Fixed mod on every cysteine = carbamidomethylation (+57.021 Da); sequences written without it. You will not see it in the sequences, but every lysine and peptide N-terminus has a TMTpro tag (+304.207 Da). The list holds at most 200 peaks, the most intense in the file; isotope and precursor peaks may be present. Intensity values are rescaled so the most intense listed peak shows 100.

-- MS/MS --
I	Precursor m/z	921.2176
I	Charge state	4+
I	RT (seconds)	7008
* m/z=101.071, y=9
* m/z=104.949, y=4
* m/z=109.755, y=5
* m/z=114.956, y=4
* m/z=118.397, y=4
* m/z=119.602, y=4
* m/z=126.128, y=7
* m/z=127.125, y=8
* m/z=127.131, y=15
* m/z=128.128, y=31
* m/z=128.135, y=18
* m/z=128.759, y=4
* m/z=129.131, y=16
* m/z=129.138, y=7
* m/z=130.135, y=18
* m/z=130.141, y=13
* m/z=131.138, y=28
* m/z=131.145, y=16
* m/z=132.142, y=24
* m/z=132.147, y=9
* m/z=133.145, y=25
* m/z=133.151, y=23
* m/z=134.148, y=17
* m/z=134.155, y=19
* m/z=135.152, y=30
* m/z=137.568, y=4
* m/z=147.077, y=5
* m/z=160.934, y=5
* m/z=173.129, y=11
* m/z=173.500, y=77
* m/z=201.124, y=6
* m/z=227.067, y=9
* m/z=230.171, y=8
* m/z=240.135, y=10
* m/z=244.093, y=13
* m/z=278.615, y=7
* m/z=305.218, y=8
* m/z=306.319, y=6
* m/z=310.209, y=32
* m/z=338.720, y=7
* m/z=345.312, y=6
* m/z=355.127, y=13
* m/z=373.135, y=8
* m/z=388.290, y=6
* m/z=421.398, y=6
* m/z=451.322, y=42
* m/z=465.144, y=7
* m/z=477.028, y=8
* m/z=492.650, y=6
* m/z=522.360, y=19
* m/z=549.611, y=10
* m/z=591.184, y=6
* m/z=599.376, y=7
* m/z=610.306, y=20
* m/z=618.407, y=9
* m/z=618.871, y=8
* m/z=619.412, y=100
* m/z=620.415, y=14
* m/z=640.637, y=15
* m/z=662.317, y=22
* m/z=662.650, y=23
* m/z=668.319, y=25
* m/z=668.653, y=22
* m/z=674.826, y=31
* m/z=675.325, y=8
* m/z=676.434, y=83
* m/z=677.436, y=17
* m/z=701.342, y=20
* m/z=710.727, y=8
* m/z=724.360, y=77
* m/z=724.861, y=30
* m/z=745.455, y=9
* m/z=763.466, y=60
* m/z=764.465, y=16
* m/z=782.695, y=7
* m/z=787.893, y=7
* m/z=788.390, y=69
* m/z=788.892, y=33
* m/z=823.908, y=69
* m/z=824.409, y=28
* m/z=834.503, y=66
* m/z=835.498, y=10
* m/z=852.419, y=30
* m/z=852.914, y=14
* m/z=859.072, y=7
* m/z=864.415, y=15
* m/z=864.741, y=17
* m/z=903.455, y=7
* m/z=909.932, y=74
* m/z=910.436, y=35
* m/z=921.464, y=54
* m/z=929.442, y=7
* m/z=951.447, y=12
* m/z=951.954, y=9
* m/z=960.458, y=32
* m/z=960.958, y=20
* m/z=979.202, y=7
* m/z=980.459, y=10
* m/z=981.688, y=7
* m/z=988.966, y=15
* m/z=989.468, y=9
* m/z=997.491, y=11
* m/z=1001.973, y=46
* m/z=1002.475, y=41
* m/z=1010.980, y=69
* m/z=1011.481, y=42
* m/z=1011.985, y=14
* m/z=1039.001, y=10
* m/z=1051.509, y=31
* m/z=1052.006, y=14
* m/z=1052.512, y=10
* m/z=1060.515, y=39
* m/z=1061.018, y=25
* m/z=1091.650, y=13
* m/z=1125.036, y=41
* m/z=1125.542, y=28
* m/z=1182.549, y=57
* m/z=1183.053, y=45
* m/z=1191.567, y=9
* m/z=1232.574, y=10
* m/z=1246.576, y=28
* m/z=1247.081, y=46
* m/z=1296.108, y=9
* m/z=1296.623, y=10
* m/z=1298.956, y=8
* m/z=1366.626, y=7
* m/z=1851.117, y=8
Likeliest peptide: GTGGNQREDEVQAGDTTVEDQVGTVASGPAK (0.99)
PTMs: only the fixed ones | Molecular formula: C139[13C]14H251N41[15N]4O59 | Error: +1.0 ppm | Matched intensity: 77% | Cleavages seen: 20 of 30 | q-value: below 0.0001 | Protein: Leucine-rich repeat flightless-interacting protein 1 (Lrrfip1, Q3UZ39)
Fragment matches: y3 = 619.412 | y4 = 676.434 | b11++ = 724.360 | b15++ = 909.932 | b17++ = 1010.980 | b12++ = 788.390 | b13++ = 823.908 | y6 = 834.503 | y5 = 763.466 | b20++ = 1182.549 | b17-H2O++ = 1001.973 | b21++ isotope = 1247.081 | b20++ isotope = 1183.053 | y1 = 451.322 | b17++ isotope = 1011.481 | b19++ = 1125.036 | b17-H2O++ isotope = 1002.475 | b18++ = 1060.515 | b15++ isotope = 910.436 | b12++ isotope = 788.892 | b16++ = 960.458 | y3++ = 310.209 | b18-H2O++ = 1051.509 | tag reporter = 128.128 | b10++ = 674.826 | tag reporter = 135.152 | b11++ isotope = 724.861 | b14++ = 852.419 | b13++ isotope = 824.409 | tag reporter = 131.138 | b19++ isotope = 1125.542 | b21++ = 1246.576 | tag reporter = 133.145 | b18++ isotope = 1061.018 | tag reporter = 132.142 | tag reporter = 133.151 | b16++ isotope = 960.958 | b9++ = 610.306 | tag reporter = 134.155 | y2 = 522.360 | tag reporter = 130.135 | tag reporter = 128.135 | tag reporter = 134.148 | y4 isotope = 677.436 | tag reporter = 131.145 | y5 isotope = 764.465 | tag reporter = 129.131 | tag reporter = 127.131 | b18-H2O++ isotope = 1052.006 | y3 isotope = 620.415 | b17++ 2nd isotope = 1011.985 | b14++ isotope = 852.914 | tag reporter = 130.141 | y9 = 1091.650 | internal-DQ = 244.093 | internal-EDQ-H2O = 355.127 | b16-H2O++ = 951.447 | internal-TV-CO = 173.129 | b18-H2O++ 2nd isotope = 1052.512 | b16-H2O++ isotope = 951.954 | b22++ = 1296.108 | imm(Q) = 101.071 | y5-H2O = 745.455 | tag reporter = 132.147 | internal-EDQ = 373.135 | b10++ isotope = 675.325 | tag ion = 305.218 | tag reporter = 127.125 | tag reporter = 129.138 | tag reporter = 126.128 | y4++ = 338.720 | b24-NH3++ = 1366.626 | internal-TV = 201.124

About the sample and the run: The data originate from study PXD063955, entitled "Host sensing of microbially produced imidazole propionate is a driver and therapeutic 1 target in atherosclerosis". Biological source: Mus musculus. Protease used: trypsin. Precursors were fragmented using HCD; instrument: Orbitrap Fusion.